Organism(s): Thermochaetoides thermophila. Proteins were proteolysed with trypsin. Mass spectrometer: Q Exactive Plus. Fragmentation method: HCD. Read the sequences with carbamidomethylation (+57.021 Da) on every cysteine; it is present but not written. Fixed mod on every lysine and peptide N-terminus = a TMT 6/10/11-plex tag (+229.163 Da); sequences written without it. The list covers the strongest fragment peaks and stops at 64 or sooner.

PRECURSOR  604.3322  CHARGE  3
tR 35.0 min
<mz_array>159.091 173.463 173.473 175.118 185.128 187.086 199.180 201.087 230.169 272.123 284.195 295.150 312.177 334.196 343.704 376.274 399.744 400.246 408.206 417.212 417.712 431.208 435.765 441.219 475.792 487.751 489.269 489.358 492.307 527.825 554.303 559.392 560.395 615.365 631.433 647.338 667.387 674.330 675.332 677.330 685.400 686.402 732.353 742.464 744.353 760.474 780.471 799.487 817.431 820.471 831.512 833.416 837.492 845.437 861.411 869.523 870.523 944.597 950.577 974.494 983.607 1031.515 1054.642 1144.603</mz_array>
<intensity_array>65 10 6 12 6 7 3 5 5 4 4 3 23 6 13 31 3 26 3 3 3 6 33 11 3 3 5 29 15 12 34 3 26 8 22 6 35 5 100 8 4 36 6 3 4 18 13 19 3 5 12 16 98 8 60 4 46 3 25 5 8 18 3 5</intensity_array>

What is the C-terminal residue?
Arginine, R.

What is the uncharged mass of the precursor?
1809.975 Da; that is (m/z − 1.00728) times 3.

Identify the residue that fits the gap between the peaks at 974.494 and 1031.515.
Difference 57.021, in line with glycine (G) (residue mass 57.021).

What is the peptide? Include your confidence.
1) GAMDAWLGLILEHR (very high, 99%)

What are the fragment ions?
175.118 (y1), 312.177 (y2), 441.219 (y3), 554.303 (y4), 667.387 (y5), 334.196 (y5++), 780.471 (y6), 837.492 (y7), 950.577 (y8), 475.792 (y8++), 489.269 (b3), 675.332 (b5), 861.411 (b6), 974.494 (b7), 1031.515 (b8), 1144.603 (b9), 295.150 (y2-NH3), 820.471 (y7-NH3), 647.338 (a5), 833.416 (a6), 284.195 (LGL internal), 159.091 (immonium W), 230.169 (intact tag)

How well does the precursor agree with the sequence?
The deviation from the calculated m/z of 604.3327 is -0.8 ppm.